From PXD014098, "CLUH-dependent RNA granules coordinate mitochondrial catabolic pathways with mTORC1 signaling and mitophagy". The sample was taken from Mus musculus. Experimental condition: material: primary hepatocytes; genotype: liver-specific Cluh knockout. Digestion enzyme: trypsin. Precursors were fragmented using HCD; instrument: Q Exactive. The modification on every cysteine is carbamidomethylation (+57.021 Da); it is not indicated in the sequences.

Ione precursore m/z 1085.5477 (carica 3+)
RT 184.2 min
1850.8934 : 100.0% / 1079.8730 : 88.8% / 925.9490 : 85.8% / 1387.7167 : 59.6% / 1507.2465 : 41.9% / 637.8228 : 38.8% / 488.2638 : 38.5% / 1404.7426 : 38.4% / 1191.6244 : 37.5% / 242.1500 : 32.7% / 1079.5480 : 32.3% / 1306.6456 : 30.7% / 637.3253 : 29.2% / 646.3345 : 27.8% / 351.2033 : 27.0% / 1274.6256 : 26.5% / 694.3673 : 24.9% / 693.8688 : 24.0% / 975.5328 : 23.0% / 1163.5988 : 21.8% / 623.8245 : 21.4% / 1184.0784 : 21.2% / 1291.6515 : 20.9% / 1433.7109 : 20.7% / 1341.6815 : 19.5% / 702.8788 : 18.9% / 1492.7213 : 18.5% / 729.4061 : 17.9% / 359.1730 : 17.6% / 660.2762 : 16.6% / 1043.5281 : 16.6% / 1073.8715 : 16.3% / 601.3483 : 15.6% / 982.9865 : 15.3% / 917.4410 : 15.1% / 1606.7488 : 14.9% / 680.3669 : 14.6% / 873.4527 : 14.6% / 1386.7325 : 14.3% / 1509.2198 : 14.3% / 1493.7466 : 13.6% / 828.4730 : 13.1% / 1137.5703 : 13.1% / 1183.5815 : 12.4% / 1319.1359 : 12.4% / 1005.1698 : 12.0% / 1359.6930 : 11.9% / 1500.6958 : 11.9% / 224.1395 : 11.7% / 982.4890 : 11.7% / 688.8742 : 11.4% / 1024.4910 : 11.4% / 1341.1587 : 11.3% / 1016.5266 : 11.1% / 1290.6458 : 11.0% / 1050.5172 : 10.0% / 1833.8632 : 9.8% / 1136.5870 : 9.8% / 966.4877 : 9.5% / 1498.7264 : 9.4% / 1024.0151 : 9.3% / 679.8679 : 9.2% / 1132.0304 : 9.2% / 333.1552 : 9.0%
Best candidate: QIFGQTTIHQHIPFNWDSEFVQLHFGK
Match confidence: near certain
Could also be: nothing close
PTMs: none | Mass error: +3.5 ppm | Bonds covered: 17 of 26 | Taxon: Mus musculus | Order not shown by the fragments: Q1-I2, G4-Q5, T7-I8, H9-H11, P13-F14, S18-E19, F25-K27
Peak identities: 351.20 [y3 +FGK] | 488.26 [y4 +H] | 601.35 [y5 +L] | 729.41 [y6 +Q] | 828.47 [y7 +V] | 975.53 [y8 +F] | 1191.62 [y10 +SE] | 1306.65 [y11 +D] | 1492.72 [y12 +W] | 1606.75 [y13 +N] | 1850.89 [y15 +PF] | 925.95 [y15++] | 982.49 [y16++ +I] | 1183.58 [y19++ +HQH] | 1290.65 [y21++ +TI] | 1341.16 [y22++ +T] | 1433.71 [y24++ +GQ] | 1507.25 [y25++ +F] | 1005.17 [y25+++] | 242.15 [b2 +QI] | 1291.65 [b11] | 646.33 [b11++] | 1404.74 [b12 +I] | 702.88 [b12++] | 1833.86 [y15-NH3] | 917.44 [y15-NH3++] | 1498.73 [y25-NH3++] | 224.14 [b2-H2O] | 1136.59 [b10-H2O] | 1137.57 [b10-NH3] | 1274.63 [b11-NH3] | 637.33 [b11-H2O++] | 637.82 [b11-NH3++] | 1386.73 [b12-H2O] | 1387.72 [b12-NH3] | 693.87 [b12-H2O++] | 694.37 [b12-NH3++] | 873.45 [b15-NH3++] | 966.49 [b16-NH3++] | 1132.03 [b19-NH3++] | 1319.14 [b22-NH3++] | 1079.55 [precursor-H2O+++] | 1079.87 [precursor-NH3+++] | 333.16 [internal FGQ] | 359.17 [internal PFN] | 660.28 [internal PFNWD] | 982.99 [y16++ isotope] | 1184.08 [y19++ isotope]